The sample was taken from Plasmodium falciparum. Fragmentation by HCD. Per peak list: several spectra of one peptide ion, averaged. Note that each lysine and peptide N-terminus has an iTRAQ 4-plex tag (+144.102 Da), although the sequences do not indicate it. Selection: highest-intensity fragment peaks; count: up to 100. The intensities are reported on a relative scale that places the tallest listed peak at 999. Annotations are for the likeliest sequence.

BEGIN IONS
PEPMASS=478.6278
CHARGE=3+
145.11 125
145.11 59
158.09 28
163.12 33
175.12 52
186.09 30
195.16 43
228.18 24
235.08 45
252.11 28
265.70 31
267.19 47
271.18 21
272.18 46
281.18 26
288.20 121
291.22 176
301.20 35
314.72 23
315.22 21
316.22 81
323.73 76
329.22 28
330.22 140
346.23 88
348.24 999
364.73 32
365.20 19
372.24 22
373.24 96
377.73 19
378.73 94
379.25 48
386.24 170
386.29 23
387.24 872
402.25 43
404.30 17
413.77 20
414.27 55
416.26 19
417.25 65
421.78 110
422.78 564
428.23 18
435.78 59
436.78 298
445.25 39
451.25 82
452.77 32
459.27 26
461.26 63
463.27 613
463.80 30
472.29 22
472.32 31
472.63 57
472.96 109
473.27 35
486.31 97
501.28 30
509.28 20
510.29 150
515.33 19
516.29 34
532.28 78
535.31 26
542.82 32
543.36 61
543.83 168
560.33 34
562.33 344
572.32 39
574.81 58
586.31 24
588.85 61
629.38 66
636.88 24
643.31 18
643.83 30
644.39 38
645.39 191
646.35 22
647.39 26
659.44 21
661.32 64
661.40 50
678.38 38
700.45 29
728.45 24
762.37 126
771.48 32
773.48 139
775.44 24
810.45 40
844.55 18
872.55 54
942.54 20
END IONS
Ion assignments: 291.22: y1+, 348.24: y2+, 463.27: y3+, 562.33: y4+, 661.40: y5+, 775.44: y6+, 588.85: y8++, 265.70: b2++, 659.44: b3+, 330.22: b3++, 773.48: b4+, 387.24: b4++, 872.55: b5+, 436.78: b5++, 486.31: b6++, 543.83: b7++, 445.25: y3-H2O+, 378.73: b4-NH3++, 535.31: b7-NH3++, 844.55: a5+, 472.63: parent-H2O+++, 472.96: parent-NH3+++, 402.25: KE internal, 516.29: KEN internal, 145.11: cleaved tag
Assignment: LKENVVDGK (prob. 99%)
Mods: only the fixed ones
Formula: C55[13C]9H112N15[15N]3O18
Explained intensity: 54%